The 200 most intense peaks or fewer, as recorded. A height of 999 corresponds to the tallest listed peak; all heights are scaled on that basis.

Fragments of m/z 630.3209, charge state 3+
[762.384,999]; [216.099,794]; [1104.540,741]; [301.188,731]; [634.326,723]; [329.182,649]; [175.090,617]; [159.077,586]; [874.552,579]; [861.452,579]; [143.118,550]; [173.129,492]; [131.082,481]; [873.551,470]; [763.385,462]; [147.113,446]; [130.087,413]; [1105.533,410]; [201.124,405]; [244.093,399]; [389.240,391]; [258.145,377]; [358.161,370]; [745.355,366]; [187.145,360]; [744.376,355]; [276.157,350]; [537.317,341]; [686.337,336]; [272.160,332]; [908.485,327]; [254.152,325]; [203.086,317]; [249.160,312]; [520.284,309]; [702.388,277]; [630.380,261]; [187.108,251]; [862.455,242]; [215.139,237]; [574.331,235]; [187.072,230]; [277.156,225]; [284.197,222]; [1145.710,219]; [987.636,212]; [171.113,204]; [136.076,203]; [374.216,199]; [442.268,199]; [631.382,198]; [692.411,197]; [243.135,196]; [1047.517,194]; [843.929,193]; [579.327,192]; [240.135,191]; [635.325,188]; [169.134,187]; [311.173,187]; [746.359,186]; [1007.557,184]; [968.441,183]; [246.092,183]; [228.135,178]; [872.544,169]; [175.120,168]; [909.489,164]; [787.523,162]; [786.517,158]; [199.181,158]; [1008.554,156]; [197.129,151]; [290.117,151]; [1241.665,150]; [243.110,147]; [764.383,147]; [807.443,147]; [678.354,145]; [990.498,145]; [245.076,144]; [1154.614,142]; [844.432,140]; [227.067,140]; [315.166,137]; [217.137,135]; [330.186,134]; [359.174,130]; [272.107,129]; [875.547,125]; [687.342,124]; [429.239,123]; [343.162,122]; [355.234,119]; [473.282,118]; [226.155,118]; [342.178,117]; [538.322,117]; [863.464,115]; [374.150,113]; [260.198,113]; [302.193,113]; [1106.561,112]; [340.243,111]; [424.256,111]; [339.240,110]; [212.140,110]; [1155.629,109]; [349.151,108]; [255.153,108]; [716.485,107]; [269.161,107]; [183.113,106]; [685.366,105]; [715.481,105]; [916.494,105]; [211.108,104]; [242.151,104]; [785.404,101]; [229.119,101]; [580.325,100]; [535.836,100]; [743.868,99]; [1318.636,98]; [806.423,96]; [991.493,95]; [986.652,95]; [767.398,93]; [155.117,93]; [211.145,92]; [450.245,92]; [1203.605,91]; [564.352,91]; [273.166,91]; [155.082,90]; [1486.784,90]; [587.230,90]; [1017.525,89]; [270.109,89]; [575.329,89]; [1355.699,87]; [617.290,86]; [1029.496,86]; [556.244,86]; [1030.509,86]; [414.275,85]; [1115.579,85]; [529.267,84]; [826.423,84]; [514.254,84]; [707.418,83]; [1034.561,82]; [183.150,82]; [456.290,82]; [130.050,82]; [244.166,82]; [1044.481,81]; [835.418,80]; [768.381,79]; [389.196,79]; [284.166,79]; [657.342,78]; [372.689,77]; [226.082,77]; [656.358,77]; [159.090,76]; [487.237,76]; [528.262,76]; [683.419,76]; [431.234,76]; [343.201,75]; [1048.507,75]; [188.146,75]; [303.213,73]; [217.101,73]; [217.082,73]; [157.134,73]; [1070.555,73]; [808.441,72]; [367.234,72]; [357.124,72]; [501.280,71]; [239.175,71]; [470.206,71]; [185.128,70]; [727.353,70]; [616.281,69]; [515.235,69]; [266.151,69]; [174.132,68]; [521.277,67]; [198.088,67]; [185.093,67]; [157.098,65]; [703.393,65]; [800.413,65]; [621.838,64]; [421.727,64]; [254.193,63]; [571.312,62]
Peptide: SAGIIEDVGGEVQNMLEK (confident)
Intensity explained: 41%
Bond coverage: 16 of 17
Order taken from the database: S1-A2
Labelled peaks: y6 762.38; b3 216.10; y10 1104.54; a4 301.19; y5 634.33; b4 329.18; b2 159.08; y7 861.45; a2 131.08; y6 isotope 763.39; y1 147.11; y1-NH3 130.09; GGE internal 244.09; y3 389.24; y2-H2O 258.15; IED internal 358.16; y6-NH3 745.36; y6-H2O 744.38; y2 276.16; b7 686.34; y4 520.28; y7 isotope 862.46; GII internal 284.20; b5 442.27; y9 1047.52; y5 isotope 635.33; b4-H2O 311.17; y6-NH3 isotope 746.36; y6 2nd isotope 764.38; y8 990.50; b4 isotope 330.19; NML internal 359.17; b7 isotope 687.34; VGGE internal 343.16; AGII internal 355.23; VQN internal 342.18; y7 2nd isotope 863.46; QNM internal 374.15; a4 isotope 302.19; b5-H2O 424.26; AGI internal 242.15; b8 785.40; y12 1318.64; y8 isotope 991.49; b8-H2O 767.40; y11 1203.61; a5 414.28; y6-H2O 2+ 372.69; GGE-H2O internal 226.08; y8-NH3 2+ 487.24; y7 2+ 431.23; b3 isotope 217.10; b3-H2O 198.09; b6 571.31

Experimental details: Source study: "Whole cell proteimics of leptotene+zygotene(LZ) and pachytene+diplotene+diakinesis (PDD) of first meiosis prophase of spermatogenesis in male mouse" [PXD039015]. Origin (species): Mus musculus. The study asks how L-2-hydroxyglutarate made by the testis-specific lactate dehydrogenase C affects centromeres and heterochromatin during male meiosis. This dataset compares whole-cell proteomes of FACS-sorted leptotene/zygotene cells with pachytene/diplotene/diakinesis germ cells from reporter mouse testes, with five to six replicates per stage. Enzyme: trypsin. Fragmentation: HCD; instrument: Q Exactive Plus.